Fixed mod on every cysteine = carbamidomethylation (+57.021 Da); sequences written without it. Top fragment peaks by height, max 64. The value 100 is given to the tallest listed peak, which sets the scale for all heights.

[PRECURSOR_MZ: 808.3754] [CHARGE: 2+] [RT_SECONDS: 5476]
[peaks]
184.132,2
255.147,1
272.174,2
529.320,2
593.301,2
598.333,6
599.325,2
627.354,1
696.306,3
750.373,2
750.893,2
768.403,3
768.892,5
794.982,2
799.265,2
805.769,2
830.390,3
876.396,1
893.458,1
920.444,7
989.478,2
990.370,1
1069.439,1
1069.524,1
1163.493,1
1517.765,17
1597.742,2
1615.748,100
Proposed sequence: SSVVRS[+79.9663]PTEASYPR, 0.85
Mods: phosphorylation on S6
Calculated mass: 1614.7403 Da
Matched intensity: 72%
Bond coverage: 3 of 13
Precursor neutral mass: 1614.736 Da
Stretches of unproven order: S1-S6, P7-E9, A10-Y12, P13-R14
Peak labels: y2-NH3 at 255.147; y2 at 272.174; y5 at 593.301; b6-H3PO4 at 598.333; b6 at 696.306; b8-H2O at 876.396; y8 at 920.444; y9-H3PO4 at 989.478; y9-H2O at 1069.439; b11-H2O at 1163.493; p at 1615.748

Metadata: The study looks for phosphoproteins that act downstream of SnRK2 protein kinases in abscisic acid (ABA) signalling in the moss Physcomitrella patens. Phosphoproteomes of a SnRK2 quadruple knockout mutant were measured by label-free LC-MS/MS, presumably alongside wild type. Recorded for this sample: organism: Physcomitrella patens. For digestion, trypsin was used. Analysis was carried out on TripleTOF 5600.